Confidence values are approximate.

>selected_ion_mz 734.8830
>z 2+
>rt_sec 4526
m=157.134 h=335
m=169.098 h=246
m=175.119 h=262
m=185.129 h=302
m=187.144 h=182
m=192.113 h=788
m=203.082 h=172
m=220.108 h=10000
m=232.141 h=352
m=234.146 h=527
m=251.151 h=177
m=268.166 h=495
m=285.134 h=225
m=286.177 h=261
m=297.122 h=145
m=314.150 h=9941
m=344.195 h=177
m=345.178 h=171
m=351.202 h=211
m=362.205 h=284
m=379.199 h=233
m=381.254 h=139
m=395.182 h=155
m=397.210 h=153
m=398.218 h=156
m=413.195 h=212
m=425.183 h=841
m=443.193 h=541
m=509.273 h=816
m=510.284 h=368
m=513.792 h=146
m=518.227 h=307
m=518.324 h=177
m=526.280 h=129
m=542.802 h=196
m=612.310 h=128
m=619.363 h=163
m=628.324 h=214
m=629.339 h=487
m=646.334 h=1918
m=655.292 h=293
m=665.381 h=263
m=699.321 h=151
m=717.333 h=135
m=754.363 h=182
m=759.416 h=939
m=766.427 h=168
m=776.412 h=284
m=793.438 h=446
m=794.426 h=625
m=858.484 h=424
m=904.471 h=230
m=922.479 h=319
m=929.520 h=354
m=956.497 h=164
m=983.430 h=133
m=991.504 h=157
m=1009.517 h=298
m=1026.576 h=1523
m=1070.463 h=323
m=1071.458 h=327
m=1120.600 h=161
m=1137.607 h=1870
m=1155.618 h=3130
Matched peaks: -
Possible identities: unassigned
Measured neutral mass: 1467.751 Da

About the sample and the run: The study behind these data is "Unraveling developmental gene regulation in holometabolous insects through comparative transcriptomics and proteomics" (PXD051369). The sample comes from Bombyx mori. Conditions of this sample: material: whole animal; time: egg, freshly laid (white); stage: egg. The peptides come from proteins digested with trypsin. Acquisition: HCD on Orbitrap Exploris 480.